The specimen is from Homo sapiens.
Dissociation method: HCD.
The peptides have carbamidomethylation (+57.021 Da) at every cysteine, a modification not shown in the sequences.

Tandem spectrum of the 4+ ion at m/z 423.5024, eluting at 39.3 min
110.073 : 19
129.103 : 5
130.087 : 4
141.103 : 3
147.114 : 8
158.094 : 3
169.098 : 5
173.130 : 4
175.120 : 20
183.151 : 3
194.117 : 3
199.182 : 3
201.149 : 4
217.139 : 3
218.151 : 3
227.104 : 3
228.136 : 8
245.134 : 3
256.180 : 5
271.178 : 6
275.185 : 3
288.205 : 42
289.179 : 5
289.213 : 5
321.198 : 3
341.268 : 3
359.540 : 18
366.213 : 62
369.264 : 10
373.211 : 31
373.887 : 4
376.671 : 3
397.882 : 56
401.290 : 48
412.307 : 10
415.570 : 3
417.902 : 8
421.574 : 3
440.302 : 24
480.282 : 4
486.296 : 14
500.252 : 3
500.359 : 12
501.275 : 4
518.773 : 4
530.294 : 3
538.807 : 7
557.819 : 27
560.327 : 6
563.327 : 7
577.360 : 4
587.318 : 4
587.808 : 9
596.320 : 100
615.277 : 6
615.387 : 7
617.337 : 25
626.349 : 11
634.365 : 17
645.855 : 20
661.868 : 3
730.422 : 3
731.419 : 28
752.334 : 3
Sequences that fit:
* RVLAHIRDDDVIIR (99%)
Molecular formula: C73H127N25O21
Matched intensity: 66%
Species: Homo sapiens
Measured neutral mass: 1689.980 Da
Labelled peaks:
175.120  y_1
288.205  y_2
401.290  y_3
201.149  y_3^2+
500.359  y_4
615.387  y_5
730.422  y_6
501.275  y_8^2+
557.819  y_9^2+
626.349  y_10^2+
417.902  y_10^3+
661.868  y_11^2+
256.180  b_2
369.264  b_3
440.302  b_4
577.360  b_5
321.198  b_8^3+
538.807  b_9^2+
359.540  b_9^3+
596.320  b_10^2+
397.882  b_10^3+
645.855  b_11^2+
158.094  y_1-NH3
271.178  y_2-NH3
617.337  y_10-H2O^2+
530.294  b_9-NH3^2+
587.318  b_10-H2O^2+
587.808  b_10-NH3^2+
341.268  a_3
412.307  a_4
500.252  IRDD internal
110.073  immonium H